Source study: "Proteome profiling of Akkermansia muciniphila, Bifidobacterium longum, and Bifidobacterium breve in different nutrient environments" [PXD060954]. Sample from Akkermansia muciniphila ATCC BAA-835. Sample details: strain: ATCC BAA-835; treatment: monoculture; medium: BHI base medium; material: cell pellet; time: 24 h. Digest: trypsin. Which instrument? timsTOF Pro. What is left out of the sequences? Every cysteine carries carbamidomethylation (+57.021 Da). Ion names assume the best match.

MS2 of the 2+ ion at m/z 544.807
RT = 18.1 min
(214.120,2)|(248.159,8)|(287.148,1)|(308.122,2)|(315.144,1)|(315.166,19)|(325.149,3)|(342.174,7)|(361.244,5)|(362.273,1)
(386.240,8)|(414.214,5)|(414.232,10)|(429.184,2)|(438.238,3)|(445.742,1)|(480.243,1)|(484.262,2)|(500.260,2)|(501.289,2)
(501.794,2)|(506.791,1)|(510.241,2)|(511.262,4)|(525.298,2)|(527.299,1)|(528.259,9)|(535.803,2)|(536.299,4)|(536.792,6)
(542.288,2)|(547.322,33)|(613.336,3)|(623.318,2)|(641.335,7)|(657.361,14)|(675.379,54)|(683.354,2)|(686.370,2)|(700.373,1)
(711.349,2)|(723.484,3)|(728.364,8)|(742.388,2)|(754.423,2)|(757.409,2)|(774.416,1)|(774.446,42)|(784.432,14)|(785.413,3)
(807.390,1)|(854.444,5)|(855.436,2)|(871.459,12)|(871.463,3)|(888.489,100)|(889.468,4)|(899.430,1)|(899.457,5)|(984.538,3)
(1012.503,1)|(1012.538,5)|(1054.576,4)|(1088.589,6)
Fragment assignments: y(2) (248.159), y(3) (361.244), y(4) (547.322), y(5) (675.379), y(6) (774.446), y(7) (888.489), y(8)++ (501.289), b(3) (315.166), b(4) (414.232), b(5) (542.288), b(6) (728.364), y(7)-NH3 (871.463), y(8)-NH3 (984.538), b(6)-NH3 (711.349), a(4) (386.240), a(6) (700.373), prec-H2O++ (535.803), int. QW-CO (287.148), int. QW (315.144), int. NVQ (342.174), int. VQW (414.214), y(8)++ isotope (501.794)
Possible identities:
* SLNVQWITK, 99%
Mods: none
Chemical formula: C50H81N13O14
Calculated mass: 1087.6026 Da
Source protein: Transcriptional regulator, MarR family with acetyltransferase activity (Amuc_0834, B2UQD2)
Residues: 180-188
Organism: Akkermansia muciniphila
Precursor neutral mass: 1087.599 Da
Order not shown by the fragments: T8-K9